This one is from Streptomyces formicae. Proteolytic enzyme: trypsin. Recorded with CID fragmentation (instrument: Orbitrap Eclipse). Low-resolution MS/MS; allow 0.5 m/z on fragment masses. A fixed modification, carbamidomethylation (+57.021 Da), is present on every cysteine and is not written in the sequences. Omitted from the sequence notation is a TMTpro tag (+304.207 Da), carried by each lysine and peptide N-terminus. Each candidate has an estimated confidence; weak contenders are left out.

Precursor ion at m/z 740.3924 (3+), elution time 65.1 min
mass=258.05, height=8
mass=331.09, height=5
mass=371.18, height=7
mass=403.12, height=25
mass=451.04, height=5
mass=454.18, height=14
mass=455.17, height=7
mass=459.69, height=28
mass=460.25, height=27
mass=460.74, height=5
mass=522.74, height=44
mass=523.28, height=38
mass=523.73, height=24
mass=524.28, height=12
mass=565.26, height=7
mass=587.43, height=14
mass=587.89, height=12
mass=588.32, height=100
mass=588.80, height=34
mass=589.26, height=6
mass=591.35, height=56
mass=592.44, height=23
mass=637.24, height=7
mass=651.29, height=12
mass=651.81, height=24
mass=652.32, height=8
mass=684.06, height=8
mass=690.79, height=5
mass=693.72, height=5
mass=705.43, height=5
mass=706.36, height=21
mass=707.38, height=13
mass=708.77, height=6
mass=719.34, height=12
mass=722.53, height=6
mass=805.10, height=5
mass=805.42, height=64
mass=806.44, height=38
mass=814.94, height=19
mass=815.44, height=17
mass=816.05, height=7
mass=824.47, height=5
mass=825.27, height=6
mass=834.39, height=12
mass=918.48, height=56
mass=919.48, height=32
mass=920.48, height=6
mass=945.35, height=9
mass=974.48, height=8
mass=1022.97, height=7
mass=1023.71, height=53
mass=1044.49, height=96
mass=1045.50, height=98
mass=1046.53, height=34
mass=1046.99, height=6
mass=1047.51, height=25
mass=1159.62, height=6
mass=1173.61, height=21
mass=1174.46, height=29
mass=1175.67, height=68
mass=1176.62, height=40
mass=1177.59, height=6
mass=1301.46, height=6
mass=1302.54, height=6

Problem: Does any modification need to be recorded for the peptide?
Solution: Negative.

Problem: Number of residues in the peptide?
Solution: It contains 18 residues.

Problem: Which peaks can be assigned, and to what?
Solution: 331.09 (y3), 522.74 (y9(2+)), 587.43 (y10(2+)), 588.32 (b9(2+)), 591.35 (y5), 592.44 (y5 M+1), 651.81 (y11(2+)), 706.36 (b5), 719.34 (y6), 805.42 (b6), 806.44 (b6 M+1), 814.94 (b13(2+)), 834.39 (y7), 918.48 (b7), 919.48 (b7 M+1), 945.35 (b15(2+)), 1022.97 (b17(2+)), 1044.49 (y9), 1173.61 (y10), 1175.67 (b9), 1176.62 (b9 M+1)

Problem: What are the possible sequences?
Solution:
#1 SAGGEVLQEPIDQPYGVR: confident